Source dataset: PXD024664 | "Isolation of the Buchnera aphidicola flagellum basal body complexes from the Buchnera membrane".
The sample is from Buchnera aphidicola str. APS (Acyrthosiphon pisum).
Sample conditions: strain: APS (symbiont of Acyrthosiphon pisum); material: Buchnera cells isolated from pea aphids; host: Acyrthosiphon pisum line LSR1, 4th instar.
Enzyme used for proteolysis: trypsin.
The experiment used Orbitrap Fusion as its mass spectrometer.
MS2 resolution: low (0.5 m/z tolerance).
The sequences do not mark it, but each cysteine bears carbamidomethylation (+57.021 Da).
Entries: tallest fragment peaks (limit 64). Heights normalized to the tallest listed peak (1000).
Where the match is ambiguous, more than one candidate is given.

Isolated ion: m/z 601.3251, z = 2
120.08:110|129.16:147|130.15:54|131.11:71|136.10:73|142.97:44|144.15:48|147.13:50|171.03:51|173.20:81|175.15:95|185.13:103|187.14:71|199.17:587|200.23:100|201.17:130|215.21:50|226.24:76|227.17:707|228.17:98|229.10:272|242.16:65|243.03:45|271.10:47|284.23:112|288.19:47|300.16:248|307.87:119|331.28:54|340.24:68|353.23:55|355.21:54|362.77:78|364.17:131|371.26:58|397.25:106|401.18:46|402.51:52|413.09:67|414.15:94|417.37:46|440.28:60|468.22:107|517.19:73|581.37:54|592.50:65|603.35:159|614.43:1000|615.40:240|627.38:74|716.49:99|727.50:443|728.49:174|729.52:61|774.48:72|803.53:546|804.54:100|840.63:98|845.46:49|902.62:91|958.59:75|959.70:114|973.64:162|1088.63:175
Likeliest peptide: IDAVSLGEIER
Confidence: firm, 99%
Other possibilities: -
Mods: none
Formula: C51H88N14O19
Precursor mass error: +0.5 ppm
From protein: Diaminopimelate decarboxylase (lysA, P57513)
Protein positions: 72-82
Neutral mass: 1200.636 Da
Order not fixed by the main ion series: G7-E8, I9-E10
Fragment assignments:
| m/z | ion |
|---|---|
| 175.15 | y1 |
| 201.17 | a2 |
| 229.10 | b2 |
| 300.16 | b3 |
| 371.26 | a4 |
| 402.51 | y7++ |
| 417.37 | y3 |
| 468.22 | b5-H2O |
| 581.37 | b6-H2O |
| 592.50 | precursor-H2O++ |
| 603.35 | y5 |
| 716.49 | y6 |
| 803.53 | y7 |
| 804.54 | y7 iso1 |
| 902.62 | y8 |
| 973.64 | y9 |
| 1088.63 | y10 |